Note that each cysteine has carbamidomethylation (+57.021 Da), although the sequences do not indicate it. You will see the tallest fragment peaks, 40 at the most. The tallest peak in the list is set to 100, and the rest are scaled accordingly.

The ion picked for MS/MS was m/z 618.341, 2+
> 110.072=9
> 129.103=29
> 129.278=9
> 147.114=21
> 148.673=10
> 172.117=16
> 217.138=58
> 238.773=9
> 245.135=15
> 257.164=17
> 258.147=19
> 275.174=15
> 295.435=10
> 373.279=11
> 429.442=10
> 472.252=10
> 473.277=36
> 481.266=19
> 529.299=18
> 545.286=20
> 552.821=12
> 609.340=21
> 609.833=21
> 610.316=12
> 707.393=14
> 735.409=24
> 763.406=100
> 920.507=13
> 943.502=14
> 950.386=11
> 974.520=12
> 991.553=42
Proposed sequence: MLAGRPHPTQK
Match probability: 0.99
Theoretical neutral mass: 1234.6605 Da
From protein: Acetyl-CoA carboxylase 1 (ACACA, Q13085)
Protein positions: 1937-1947
Measured neutral mass: 1234.667 Da
Cleavage: one end was not made by the enzyme
Interpreted peaks: Imm-H (110.072), y1-H2O (129.103), y1 (147.114), a2 (217.138), b2 (245.135), y2-H2O (257.164), y2-NH3 (258.147), y2 (275.174), b9-H2O²⁺ (472.252), y4 (473.277), b9²⁺ (481.266), b5 (529.299), b10²⁺ (545.286), y10²⁺ (552.821), parent-H2O²⁺ (609.340), parent-NH3²⁺ (609.833), y6 (707.393), b7 (763.406), y8 (920.507), b9-H2O (943.502), y9-NH3 (974.520), y9 (991.553)

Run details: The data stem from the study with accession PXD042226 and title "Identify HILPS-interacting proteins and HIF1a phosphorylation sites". Sample origin: Homo sapiens. Conditions of this sample: material: RNA pull-down eluate; treatment: bait: biotinylated antisense HILPS RNA (control). Proteins were proteolysed with trypsin. Data were collected with HCD fragmentation on Q Exactive.